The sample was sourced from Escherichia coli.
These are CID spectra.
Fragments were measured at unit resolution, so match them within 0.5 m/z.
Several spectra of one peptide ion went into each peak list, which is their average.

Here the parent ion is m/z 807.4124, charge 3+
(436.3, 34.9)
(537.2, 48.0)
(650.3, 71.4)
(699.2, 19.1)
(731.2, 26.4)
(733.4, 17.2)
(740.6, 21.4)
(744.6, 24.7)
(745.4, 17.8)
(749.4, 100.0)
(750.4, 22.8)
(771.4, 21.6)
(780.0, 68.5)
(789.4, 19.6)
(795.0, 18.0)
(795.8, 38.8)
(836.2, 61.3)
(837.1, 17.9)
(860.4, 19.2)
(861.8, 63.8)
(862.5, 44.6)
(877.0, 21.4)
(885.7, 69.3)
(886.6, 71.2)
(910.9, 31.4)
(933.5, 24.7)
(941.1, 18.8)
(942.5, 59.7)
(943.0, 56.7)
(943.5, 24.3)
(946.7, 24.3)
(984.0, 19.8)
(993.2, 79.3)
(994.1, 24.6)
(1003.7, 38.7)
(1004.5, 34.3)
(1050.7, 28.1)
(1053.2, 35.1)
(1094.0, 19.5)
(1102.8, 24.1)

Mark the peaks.
y4 at 436.3, y5 at 537.2, y6 at 650.3, y7 at 749.4, y8 at 862.5, y9 at 933.5, y13++ at 740.6, y15++ at 861.8, y16++ at 910.9, y17++ at 946.7, y18++ at 1003.7, y19++ at 1053.2, y20++ at 1102.8, b13++ at 744.6, b14++ at 780.0, b17++ at 942.5, b18++ at 993.2, b19++ at 1050.7, b20++ at 1094.0, b16-H2O++ at 877.0, b18-H2O++ at 984.0, y7 isotope at 750.4

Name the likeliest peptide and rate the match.
TDVVNAVLEKEC(+57.02)EAIVLTDSSK, probability 99%

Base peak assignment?
The signal at m/z 749.4 is annotated y7: the last 7 residues (VLTDSSK), charge 1+.